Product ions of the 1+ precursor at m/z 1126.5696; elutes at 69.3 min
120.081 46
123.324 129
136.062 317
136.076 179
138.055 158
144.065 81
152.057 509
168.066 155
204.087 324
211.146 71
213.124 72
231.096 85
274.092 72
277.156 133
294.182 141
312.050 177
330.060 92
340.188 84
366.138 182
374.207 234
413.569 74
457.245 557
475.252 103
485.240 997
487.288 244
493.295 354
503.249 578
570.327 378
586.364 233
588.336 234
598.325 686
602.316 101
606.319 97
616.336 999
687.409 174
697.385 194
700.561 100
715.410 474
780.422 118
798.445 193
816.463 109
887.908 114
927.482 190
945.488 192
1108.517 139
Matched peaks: [(136.076, "imm Y"), (211.146, "internal PI"), (231.096, "internal TE"), (277.156, "internal IY"), (340.188, "b3"), (374.207, "internal PIY"), (485.240, "b4-18"), (503.249, "b4"), (586.364, "internal PIYIV"), (598.325, "b5-18"), (606.319, "y5-18"), (616.336, "b5"), (687.409, "a6"), (697.385, "b6-18"), (715.410, "b6"), (798.445, "b7-18"), (816.463, "b7"), (927.482, "b8-18"), (945.488, "b8")]
Peptide candidates:
#1 EPIYIVTEY - 99%
Modifications: none
Chemical formula: C54H79N9O17
Theoretical neutral mass: 1125.5594 Da
Matched intensity: 54%
Neutral mass: 1125.562 Da
Order not shown by the fragments: E1-I3

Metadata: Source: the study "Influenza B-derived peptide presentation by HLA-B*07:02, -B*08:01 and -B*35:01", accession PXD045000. The sample was sourced from Homo sapiens. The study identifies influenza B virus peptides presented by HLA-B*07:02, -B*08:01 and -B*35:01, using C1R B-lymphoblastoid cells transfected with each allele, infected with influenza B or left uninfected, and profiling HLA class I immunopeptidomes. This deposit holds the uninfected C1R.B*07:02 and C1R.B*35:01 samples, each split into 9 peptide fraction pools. Conditions of this sample: strain: C1R.B*35:01; material: B-lymphoblastoid cells; genotype: transfected with HLA-B*35:01; treatment: uninfected; extract: HLA class I peptides immunopurified with W6/32 antibody; fraction: pool 3. There was no protease digestion in this experiment. Spectra from Q Exactive.